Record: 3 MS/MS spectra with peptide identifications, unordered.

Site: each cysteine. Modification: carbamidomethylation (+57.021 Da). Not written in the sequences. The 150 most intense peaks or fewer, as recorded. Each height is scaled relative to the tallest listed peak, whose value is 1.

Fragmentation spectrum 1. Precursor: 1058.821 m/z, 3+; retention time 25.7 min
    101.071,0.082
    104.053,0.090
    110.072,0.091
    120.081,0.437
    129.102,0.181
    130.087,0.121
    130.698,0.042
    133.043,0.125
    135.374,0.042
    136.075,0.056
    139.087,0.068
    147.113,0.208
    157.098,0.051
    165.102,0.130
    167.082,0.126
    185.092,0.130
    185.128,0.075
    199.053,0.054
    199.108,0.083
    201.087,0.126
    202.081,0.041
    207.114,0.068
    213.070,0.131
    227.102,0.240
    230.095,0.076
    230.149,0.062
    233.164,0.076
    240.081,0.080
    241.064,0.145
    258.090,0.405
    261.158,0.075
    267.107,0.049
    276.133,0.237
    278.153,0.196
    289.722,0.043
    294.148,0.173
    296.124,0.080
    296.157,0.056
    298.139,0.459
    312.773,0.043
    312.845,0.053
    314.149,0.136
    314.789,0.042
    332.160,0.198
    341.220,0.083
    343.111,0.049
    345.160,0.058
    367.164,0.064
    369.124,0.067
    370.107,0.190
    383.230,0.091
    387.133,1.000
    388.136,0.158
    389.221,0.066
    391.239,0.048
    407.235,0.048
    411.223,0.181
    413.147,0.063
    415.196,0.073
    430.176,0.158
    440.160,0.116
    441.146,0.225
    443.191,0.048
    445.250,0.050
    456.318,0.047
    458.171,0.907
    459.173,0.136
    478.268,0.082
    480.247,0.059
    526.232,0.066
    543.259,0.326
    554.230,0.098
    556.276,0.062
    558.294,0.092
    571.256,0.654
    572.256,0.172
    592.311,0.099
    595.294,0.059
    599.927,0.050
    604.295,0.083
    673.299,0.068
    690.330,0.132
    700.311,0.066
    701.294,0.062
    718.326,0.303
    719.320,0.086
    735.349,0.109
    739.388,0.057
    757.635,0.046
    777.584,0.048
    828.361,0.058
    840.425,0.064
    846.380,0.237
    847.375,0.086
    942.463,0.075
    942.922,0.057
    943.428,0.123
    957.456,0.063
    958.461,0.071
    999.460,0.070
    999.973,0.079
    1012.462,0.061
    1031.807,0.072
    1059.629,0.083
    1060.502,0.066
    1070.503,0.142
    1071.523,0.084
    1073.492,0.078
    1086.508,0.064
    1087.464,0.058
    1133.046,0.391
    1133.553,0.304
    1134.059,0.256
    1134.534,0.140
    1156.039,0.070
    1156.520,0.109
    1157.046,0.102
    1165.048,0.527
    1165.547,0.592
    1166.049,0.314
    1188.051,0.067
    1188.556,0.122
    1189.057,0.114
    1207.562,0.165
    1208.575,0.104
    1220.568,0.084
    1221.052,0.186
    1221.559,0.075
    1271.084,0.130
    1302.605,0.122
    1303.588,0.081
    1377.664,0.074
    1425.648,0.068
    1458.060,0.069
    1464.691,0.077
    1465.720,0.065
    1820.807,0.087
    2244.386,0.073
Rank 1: CPEALFQPSFLGM[Oxidation]ESSGIHETTFNSIMK - almost certain
PTMs: oxidation on M13
Formula: C139H212N34O45S3
From protein: Actin, cytoplasmic 2 (PAL_GLEAN10014545, L5KNP0)
What each peak is: 387.133: b3, 458.171: b4, 571.256: b5, 1165.547: y21^2 M+1, 1165.048: y21^2, 298.139: internal PEA, 120.081: imm(F), 258.090: b2, 1133.046: y21-64^2, 543.259: a5, 1166.049: y21^2 M+2, 1133.553: y21-64^2 M+1, 718.326: b6, 1134.059: y21-64^2 M+2, 227.102: internal PE, 276.133: internal FQ, 846.380: b7, 147.113: y1, 332.160: internal PSF, 278.153: y2, 411.223: internal PEAL, 129.102: y1-18, 572.256: b5 M+1, 1207.562: y10, 430.176: a4, 388.136: b3 M+1, 1070.503: y9, 459.173: b4 M+1, 314.149: internal PSF-18, 690.330: a6, 185.092: internal PS, 167.082: internal PS-18, 201.087: internal EA, 133.043: a1, 943.428: b8, 1302.605: y23^2, 130.087: y1-17, 440.160: b4-18, 1156.520: y21-17^2, 1208.575: y10 M+1, 592.311: y5, 558.294: internal PEALF, 110.072: imm(H), 104.053: imm(M), 1220.568: y22-17^2, 199.108: internal PE-28, 604.295: y10^2, 478.268: y4, 101.071: imm(Q), 240.081: b2-18, 1464.691: y13, 230.095: a2, 233.164: internal LF-28, 185.128: internal AL, 261.158: internal LF, 1377.664: y12, 999.460: y18^2, 1156.039: y21-18^2, 369.124: b3-18, 389.221: internal LFQ, 700.311: b6-18, 840.425: y7, 1012.462: b9-18, 595.294: y10-18^2, 828.361: b7-18, 739.388: y6, 942.922: y17^2, 157.098: internal PS-28, 267.107: internal HE, 391.239: y3, 202.081: internal NS

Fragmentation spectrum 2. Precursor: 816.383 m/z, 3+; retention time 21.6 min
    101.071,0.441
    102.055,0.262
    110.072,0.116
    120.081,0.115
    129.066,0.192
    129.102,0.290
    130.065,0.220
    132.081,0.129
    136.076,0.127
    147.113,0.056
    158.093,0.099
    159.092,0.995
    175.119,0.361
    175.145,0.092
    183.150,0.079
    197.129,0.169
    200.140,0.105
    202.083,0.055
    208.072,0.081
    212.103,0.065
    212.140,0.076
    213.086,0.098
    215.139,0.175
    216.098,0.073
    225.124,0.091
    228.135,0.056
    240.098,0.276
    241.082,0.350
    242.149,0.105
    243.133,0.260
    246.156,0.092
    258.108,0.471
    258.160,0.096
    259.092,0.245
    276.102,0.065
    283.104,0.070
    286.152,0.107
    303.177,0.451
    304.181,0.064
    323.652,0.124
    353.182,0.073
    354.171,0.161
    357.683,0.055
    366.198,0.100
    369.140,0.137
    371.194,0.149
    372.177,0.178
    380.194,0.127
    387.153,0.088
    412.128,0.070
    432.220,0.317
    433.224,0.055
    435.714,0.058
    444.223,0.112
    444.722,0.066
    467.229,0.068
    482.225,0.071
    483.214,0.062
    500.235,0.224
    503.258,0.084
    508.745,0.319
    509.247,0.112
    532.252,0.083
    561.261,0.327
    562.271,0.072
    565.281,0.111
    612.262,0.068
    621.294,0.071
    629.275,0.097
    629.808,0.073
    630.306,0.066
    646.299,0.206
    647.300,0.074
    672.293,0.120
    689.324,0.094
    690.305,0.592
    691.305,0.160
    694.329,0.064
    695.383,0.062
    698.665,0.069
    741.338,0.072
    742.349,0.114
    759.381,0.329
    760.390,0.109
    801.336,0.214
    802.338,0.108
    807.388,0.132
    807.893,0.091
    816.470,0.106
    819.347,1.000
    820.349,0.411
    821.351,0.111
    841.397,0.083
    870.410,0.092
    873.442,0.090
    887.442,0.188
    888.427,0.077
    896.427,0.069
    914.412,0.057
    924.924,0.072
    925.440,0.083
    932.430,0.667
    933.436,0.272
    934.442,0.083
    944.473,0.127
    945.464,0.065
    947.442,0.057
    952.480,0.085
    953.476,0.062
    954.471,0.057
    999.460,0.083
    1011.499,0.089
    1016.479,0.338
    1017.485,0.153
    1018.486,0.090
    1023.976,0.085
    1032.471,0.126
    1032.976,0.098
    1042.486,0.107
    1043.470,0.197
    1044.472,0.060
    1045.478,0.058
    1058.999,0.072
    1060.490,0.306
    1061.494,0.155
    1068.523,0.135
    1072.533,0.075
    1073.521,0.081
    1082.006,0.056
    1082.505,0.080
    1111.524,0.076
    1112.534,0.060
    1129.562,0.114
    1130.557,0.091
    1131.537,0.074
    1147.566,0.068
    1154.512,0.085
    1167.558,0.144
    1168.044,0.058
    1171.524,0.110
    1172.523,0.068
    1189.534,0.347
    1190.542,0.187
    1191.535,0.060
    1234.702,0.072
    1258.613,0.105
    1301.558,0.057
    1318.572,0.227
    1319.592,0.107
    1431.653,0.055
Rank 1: KM[Oxidation]QQNIQELEEQLEEEEGAR - almost certain
PTMs: oxidation on M2
Formula: C99H163N29O41S
From protein: Myosin-9 (PAL_GLEAN10015410, L5KG11)
What each peak is: 819.347: y7, 932.430: y8, 690.305: y6, 258.108: internal QE, 303.177: y3, 101.071: imm(Q), 820.349: y7 M+1, 175.119: y1, 241.082: internal EE-18, 1189.534: y10, 1016.479: b8, 759.381: b6, 561.261: y5, 508.745: b8^2, 432.220: y4, 1060.490: y9, 240.098: internal QE-18, 933.436: y8 M+1, 102.055: imm(E), 243.133: internal EL, 259.092: internal EE, 1318.572: y11, 500.235: b8-17^2, 801.336: y7-18, 646.299: b5, 1043.470: y9-17, 129.066: internal GA, 887.442: b7, 1190.542: y10 M+1, 372.177: internal ELE, 215.139: internal EL-28, 691.305: y6 M+1, 1061.494: y9 M+1, 1017.485: b8 M+1, 371.194: internal IQE, 369.140: internal EEQ-18, 380.194: b6^2, 323.652: b5^2, 672.293: y6-18, 742.349: b6-17, 1129.562: b9, 444.223: b7^2, 509.247: b8^2 M+1, 565.281: b9^2, 821.351: y7 M+2, 1171.524: y10-18, 760.390: b6 M+1, 802.338: y7-18 M+1, 286.152: y3-17, 1042.486: y9-18, 242.149: internal IQ, 1258.613: b10, 200.140: internal NI-28, 158.093: y1-17, 629.275: b5-17, 246.156: y2, 870.410: b7-17, 225.124: internal EL-18, 1130.557: b9 M+1, 1018.486: b8 M+2, 387.153: internal EEQ, 952.480: b8-64, 999.460: b8-17, 934.442: y8 M+2, 532.252: b4, 212.140: b2-64, 647.300: b5 M+1, 629.808: b10^2, 353.182: internal IQE-18, 621.294: b10-17^2, 1172.523: y10-18 M+1, 444.722: b7^2 M+1, 630.306: b10^2 M+1, 276.102: internal M[Oxidation]Q, 304.181: y3 M+1, 694.329: b11^2, 953.476: b8-64 M+1, 695.383: b6-64, 1191.535: y10 M+2, 1044.472: y9-17 M+1, 1045.478: y9-17 M+2, 435.714: b7-17^2, 1301.558: y11-17, 914.412: y8-18, 228.135: internal NI, 433.224: y4 M+1, 1431.653: y12

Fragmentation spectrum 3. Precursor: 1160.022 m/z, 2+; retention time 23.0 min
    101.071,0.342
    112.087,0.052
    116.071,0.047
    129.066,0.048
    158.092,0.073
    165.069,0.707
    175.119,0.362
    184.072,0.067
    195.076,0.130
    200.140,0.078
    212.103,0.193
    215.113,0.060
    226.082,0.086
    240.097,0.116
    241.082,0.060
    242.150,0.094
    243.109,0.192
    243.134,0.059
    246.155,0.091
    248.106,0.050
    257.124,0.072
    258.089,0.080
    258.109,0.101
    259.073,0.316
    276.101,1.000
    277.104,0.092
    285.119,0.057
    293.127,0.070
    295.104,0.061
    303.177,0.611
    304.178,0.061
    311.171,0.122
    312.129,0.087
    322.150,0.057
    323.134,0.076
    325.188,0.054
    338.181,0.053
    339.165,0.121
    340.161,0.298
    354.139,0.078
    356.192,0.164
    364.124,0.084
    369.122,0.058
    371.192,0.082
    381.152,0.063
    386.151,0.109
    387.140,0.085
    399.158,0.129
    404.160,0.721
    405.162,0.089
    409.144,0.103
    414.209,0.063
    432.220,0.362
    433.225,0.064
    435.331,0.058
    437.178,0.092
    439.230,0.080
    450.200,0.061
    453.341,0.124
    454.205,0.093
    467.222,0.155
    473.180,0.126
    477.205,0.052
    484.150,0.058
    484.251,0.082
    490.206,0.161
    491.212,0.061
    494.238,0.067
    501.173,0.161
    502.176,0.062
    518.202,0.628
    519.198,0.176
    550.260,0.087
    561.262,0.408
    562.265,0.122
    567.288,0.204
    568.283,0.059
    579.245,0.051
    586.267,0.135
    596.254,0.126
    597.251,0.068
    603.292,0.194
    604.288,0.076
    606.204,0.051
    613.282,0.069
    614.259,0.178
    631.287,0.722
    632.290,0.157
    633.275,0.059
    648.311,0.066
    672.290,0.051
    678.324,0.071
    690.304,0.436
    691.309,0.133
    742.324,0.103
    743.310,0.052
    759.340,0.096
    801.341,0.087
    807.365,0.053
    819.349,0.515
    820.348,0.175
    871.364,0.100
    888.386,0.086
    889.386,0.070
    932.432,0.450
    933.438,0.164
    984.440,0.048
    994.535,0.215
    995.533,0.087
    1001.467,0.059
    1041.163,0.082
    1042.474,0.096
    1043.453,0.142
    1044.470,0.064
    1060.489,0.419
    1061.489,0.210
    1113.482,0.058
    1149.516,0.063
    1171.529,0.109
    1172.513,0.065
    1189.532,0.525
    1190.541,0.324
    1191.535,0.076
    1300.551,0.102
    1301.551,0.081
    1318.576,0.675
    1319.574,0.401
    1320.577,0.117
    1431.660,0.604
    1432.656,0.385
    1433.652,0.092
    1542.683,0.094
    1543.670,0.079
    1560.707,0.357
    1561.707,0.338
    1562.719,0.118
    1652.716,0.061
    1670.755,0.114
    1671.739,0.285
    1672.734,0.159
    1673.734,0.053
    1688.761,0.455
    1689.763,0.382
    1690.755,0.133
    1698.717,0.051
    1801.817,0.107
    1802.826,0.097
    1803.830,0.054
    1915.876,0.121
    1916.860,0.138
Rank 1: M[Oxidation]QQNIQELEEQLEEEEGAR - almost certain
PTMs: oxidation on M1
Formula: C93H151N27O40S
From protein: Myosin-9 (PAL_GLEAN10015410, L5KG11)
What each peak is: 276.101: b2, 631.287: b5, 404.160: b3, 1318.576: y11, 518.202: b4, 303.177: y3, 1431.660: y12, 1189.532: y10, 819.349: y7, 1688.761: y14, 932.432: y8, 690.304: y6, 1060.489: y9, 561.262: y5, 1319.574: y11 M+1, 1432.656: y12 M+1, 1689.763: y14 M+1, 432.220: y4, 175.119: y1, 1560.707: y13, 101.071: imm(Q), 1561.707: y13 M+1, 1190.541: y10 M+1, 259.073: b2-17, 340.161: b3-64, 1671.739: y14-17, 1061.489: y9 M+1, 567.288: b5-64, 603.292: a5, 212.103: b2-64, 243.109: internal QN, 614.259: b5-17, 820.348: y7 M+1, 356.192: internal QNI, 933.438: y8 M+1, 490.206: a4, 501.173: b4-17, 1672.734: y14-17 M+1, 632.290: b5 M+1, 586.267: y10-18^2, 691.309: y6 M+1, 1690.755: y14 M+2, 562.265: y5 M+1, 1915.876: y16, 1562.719: y13 M+2, 1320.577: y11 M+2, 240.097: internal QE-18, 1670.755: y14-18, 386.151: b3-18, 1171.529: y10-18, 742.324: b6-17, 258.109: internal QE, 871.364: b7-17, 759.340: b6, 1042.474: y9-18, 242.150: internal IQ, 1542.683: y13-18, 454.205: b4-64, 277.104: b2 M+1, 1433.652: y12 M+2, 246.155: y2, 405.162: b3 M+1, 801.341: y7-18, 888.386: b7, 484.251: internal QQNI, 371.192: internal IQE, 258.089: b2-18, 1191.535: y10 M+2, 158.092: y1-17, 257.124: internal QQ, 889.386: b7 M+1, 1172.513: y10-17, 433.225: y4 M+1, 414.209: y4-18, 502.176: b4-17 M+1, 491.212: a4 M+1, 304.178: y3 M+1, 215.113: internal QN-28, 243.134: internal EL, 1001.467: b8, 1113.482: b9-17, 1673.734: y14-17 M+2, 112.087: imm(R-17), 672.290: y6-18, 248.106: a2, 984.440: b8-17, 129.066: internal GA

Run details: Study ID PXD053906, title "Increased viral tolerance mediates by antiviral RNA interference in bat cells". Source species: Pteropus alecto. PaKi cells infected with SINV-GFP (MOI 0.5, 24 h); lysates immunoprecipitated with J2 anti-dsRNA or IgG on Protein A/G beads, eluted in SDS buffer; nanoLC-MS/MS on Easy-nLC 1000 with Q Exactive; label-free intensity quantification. Digest: trypsin. Data were collected with HCD fragmentation on Q Exactive HF.